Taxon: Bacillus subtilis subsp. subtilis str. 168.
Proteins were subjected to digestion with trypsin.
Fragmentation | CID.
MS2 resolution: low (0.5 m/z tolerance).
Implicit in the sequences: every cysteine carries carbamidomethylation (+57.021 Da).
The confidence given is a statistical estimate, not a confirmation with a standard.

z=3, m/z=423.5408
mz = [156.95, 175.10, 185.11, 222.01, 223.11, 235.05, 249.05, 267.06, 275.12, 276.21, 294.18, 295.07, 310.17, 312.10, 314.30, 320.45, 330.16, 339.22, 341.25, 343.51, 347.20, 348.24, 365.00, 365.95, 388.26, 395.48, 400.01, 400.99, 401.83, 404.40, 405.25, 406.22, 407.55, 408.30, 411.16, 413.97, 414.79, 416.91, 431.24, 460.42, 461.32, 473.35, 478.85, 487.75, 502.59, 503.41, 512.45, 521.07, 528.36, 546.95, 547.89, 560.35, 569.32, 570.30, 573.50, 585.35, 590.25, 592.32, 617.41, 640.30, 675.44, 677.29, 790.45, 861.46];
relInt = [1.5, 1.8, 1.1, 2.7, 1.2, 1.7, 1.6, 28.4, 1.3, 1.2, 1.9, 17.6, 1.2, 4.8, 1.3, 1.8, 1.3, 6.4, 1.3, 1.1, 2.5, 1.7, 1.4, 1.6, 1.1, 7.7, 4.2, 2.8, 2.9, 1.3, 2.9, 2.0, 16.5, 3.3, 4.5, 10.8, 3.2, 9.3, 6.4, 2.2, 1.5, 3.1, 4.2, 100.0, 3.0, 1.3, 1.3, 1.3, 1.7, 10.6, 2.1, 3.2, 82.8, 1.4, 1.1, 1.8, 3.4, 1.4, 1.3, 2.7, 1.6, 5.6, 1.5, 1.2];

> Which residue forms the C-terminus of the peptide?
Arginine, written R.

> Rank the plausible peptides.
MYIALSYDHR
Confidence: 99%

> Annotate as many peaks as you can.
267.06 (a2), 295.07 (b2), 312.10 (y2), 339.22 (y5^2), 408.30 (b3), 431.24 (y7^2), 478.85 (y8-18^2), 487.75 (y8^2), 560.35 (y9-18^2), 569.32 (y9^2), 590.25 (y4), 677.29 (y5)

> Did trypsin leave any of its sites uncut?
Missed sites: 0.

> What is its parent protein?
Dihydrolipoyllysine-residue succinyltransferase component of 2-oxoglutarate dehydrogenase complex (odhB, P16263), residues 380 to 389.